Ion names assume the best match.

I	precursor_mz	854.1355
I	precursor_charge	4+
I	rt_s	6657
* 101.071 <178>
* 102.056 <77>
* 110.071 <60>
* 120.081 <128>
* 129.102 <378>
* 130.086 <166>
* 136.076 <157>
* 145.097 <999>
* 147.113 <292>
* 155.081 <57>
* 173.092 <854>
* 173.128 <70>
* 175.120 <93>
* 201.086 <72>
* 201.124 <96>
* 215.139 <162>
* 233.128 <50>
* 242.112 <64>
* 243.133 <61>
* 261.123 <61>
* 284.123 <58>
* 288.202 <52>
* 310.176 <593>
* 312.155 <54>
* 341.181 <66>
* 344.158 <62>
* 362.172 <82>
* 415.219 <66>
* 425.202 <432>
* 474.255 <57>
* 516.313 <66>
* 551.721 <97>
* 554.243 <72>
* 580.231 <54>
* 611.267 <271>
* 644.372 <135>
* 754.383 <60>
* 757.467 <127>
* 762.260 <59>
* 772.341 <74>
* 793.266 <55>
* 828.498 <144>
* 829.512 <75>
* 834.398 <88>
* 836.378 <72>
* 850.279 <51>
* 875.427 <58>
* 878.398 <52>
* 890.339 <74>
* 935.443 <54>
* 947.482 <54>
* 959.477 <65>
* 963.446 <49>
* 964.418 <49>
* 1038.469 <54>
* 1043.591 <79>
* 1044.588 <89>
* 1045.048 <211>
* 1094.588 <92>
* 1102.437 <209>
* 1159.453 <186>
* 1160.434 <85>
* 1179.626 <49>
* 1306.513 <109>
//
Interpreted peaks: 101.071 is imm. Q, 102.056 is imm. E, 110.071 is imm. H, 120.081 is imm. F, 129.102 is y1-H2O+, 130.086 is y1-NH3+, 136.076 is imm. Y, 145.097 is a2+, 147.113 is y1+, 155.081 is b2-H2O+, 173.092 is b2+, 173.128 is internal LS-CO, 201.086 is internal AE, 201.124 is internal LS, 215.139 is internal TI, 233.128 is internal PY-CO, 243.133 is internal EL, 261.123 is internal PY, 284.123 is b3-H2O+, 310.176 is y2+, 341.181 is internal PDK, 344.158 is internal TPY-H2O, 362.172 is internal TPY, 415.219 is b4+, 425.202 is y3+, 551.721 is y9++, 554.243 is y4+, 580.231 is y10++, 611.267 is y5+, 762.260 is y6+, 1102.437 is y9+, 1159.453 is y10+, 1306.513 is y11+
Top hit: TAELSLDQFHDKTPYTIM(+15.99)FGPDKC(+47.98)GEDYK
Conf.: less likely
Next best: TAELSLDQFHDKTP(+15.99)YTIMFGPDKC(+47.98)GEDYK [less likely]

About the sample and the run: Source organism: Mus musculus. Conditions of this sample: genotype: wild type; material: kidney; extract: integral membrane fraction (carbonate-extracted); time: adult. The peptides result from digestion with trypsin.